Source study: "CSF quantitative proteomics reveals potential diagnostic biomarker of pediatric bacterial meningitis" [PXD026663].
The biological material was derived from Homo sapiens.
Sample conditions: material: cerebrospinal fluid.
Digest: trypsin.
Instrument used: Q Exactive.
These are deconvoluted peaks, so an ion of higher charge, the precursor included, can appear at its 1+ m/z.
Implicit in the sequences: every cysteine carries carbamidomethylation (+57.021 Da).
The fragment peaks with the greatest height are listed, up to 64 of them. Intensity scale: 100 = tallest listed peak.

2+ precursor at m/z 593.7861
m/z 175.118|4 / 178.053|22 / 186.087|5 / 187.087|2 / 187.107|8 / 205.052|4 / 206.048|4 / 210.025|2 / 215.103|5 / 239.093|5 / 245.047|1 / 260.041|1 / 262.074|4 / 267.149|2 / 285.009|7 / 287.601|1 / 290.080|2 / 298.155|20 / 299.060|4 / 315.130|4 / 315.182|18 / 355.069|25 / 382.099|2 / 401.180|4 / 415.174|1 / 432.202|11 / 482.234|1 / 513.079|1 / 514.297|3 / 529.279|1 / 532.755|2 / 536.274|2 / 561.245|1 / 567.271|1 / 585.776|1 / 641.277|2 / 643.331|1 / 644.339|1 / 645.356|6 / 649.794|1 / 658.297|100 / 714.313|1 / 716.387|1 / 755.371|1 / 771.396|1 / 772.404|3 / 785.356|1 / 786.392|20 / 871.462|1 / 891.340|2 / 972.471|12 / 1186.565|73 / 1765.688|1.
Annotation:
175.118  y(1)
432.202  y(3)
561.245  y(4)
658.297  y(5)
786.392  y(6)
972.471  y(7)
536.274  y(8)^2
215.103  b(2)
401.180  b(3)
529.279  b(4)
755.371  b(6)
415.174  y(3)-NH3
641.277  y(5)-NH3
187.107  a(2)
1186.565  parent
315.182  int. WK
ID: DVWKPEPCR (0.99)
Monoisotopic mass: 1185.5601 Da
Error: -2.0 ppm
Share of listed intensity explained: 64%
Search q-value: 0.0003
Precursor neutral mass: 1185.558 Da
Order not fixed by the main ion series: P7-C8